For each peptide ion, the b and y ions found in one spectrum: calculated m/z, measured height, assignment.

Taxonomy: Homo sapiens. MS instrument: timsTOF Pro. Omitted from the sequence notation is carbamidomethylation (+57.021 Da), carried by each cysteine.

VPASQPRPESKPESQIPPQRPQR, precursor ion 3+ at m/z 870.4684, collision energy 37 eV
400.230/51.8 y3;
439.751/51.8 y7++;
483.256/50.6 b5;
603.839/100.0 y10++;
716.886/56.5 y12++;
878.495/29.4 y7;
962.505/52.9 b9;
1105.587/43.5 b20++;
1218.143/42.4 b22++

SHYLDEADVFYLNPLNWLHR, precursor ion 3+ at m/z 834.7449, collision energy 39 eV
225.098/72.5 b2;
312.178/28.8 y2;
388.162/100.0 b3;
425.262/28.8 y3;
466.193/61.2 b8++;
468.264/100.0 y7++;
501.246/26.2 b4;
515.727/73.7 b9++;
525.286/55.0 y8++;
581.828/43.8 y9++;
589.262/53.8 b10++;
611.341/72.5 y4;
616.273/36.3 b5;
670.793/71.2 b11++;
725.384/52.5 y5;
745.315/25.0 b6;
786.428/42.5 y12++;
816.352/55.0 b7;
832.883/38.7 b14++;
838.468/26.2 y6;
931.379/30.0 b8;
935.521/73.7 y7;
1001.495/60.0 y16++;
1030.448/58.7 b9;
1049.564/31.2 y8;
1058.036/52.5 y17++;
1139.568/46.2 y18++;
1162.648/31.2 y9;
1177.516/76.3 b10;
1340.579/50.0 b11;
1472.780/51.3 y11

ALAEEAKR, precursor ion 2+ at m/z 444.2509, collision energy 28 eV
303.214/27.1 y2;
374.251/9.6 y3;
385.208/25.8 b4;
503.294/54.6 y4;
514.251/12.7 b5;
632.336/58.9 y5;
703.373/100.0 y6;
713.383/29.2 b7;
816.457/12.2 y7

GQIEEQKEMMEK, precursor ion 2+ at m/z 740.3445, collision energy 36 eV
276.155/55.8 y2;
299.171/11.6 b3;
407.196/25.3 y3;
428.214/97.9 b4;
538.236/94.7 y4;
557.257/10.5 b5;
667.279/72.6 y5;
685.315/42.1 b6;
795.374/76.9 y6;
813.410/100.0 b7;
923.432/49.5 y7;
942.453/63.1 b8;
1052.475/42.1 y8;
1073.493/28.4 b9;
1181.518/35.8 y9;
1204.534/22.1 b10;
1294.602/73.7 y10;
1333.576/10.5 b11

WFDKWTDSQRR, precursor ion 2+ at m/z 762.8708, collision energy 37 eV
334.155/100.0 b2;
449.182/19.8 b3;
661.338/60.3 y5;
762.385/49.6 y6;
763.356/77.1 b5;
1076.560/18.3 y8;
1191.587/22.1 y9

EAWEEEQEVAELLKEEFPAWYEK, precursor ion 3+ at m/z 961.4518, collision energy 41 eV
387.166/14.5 b3;
439.219/82.9 y3;
516.209/59.2 b4;
535.253/93.4 y8++;
645.251/57.9 b5;
663.822/72.4 y10++;
720.364/50.0 y11++;
793.388/14.5 y6;
841.427/71.0 y13++;
876.946/38.2 y14++;
902.353/32.9 b7;
907.428/29.0 b15++;
926.480/64.5 y15++;
991.001/14.5 y16++;
1069.499/13.2 y8;
1119.552/26.3 y18++;
1184.073/100.0 y19++;
1304.100/84.2 b21++

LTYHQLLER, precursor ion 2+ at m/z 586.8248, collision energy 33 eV
215.139/2.7 b2;
304.162/5.9 y2;
417.246/25.8 y3;
515.261/13.6 b4;
530.330/39.1 y4;
643.320/18.3 b5;
658.388/100.0 y5;
756.404/13.0 b6;
795.447/75.2 y6;
869.488/9.6 b7;
958.510/22.3 y7;
998.531/11.2 b8;
1059.558/15.4 y8

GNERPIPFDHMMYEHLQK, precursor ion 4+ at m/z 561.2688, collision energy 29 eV
275.171/35.6 y2;
277.638/52.5 b5++;
457.215/47.5 b4;
525.314/9.9 y4;
554.268/100.0 b5;
647.803/76.2 b11++;
654.357/47.5 y5;
666.297/45.6 y10++;
667.352/35.6 b6;
817.420/9.9 y6;
859.377/64.4 b14++;
893.426/10.9 y14++;
948.461/10.9 y7

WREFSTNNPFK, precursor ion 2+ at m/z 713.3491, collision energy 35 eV
294.181/72.4 y2;
343.188/60.9 b2;
391.234/63.2 y3;
472.230/77.0 b3;
505.277/13.8 y4;
619.299/74.7 b4;
706.331/46.0 b5;
720.367/65.5 y6;
807.400/35.6 y7;
921.421/100.0 b7;
1035.464/11.5 b8

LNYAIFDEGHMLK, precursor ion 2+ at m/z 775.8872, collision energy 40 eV
228.134/100.0 b2;
391.198/60.4 b3;
462.235/43.8 b4;
528.296/54.2 y4;
575.319/51.0 b5;
585.318/74.0 y5;
714.360/57.3 y6;
829.387/13.5 y7;
976.456/27.1 y8;
1089.540/78.1 y9;
1160.577/22.9 y10

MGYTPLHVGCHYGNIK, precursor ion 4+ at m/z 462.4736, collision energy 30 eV
260.197/39.8 y2;
374.240/34.1 y3;
431.261/100.0 y4;
453.180/18.1 b4;
474.721/23.9 y8++;
592.785/84.1 y10++;
731.383/30.4 y6;
748.377/18.1 y13++;
948.436/32.6 y8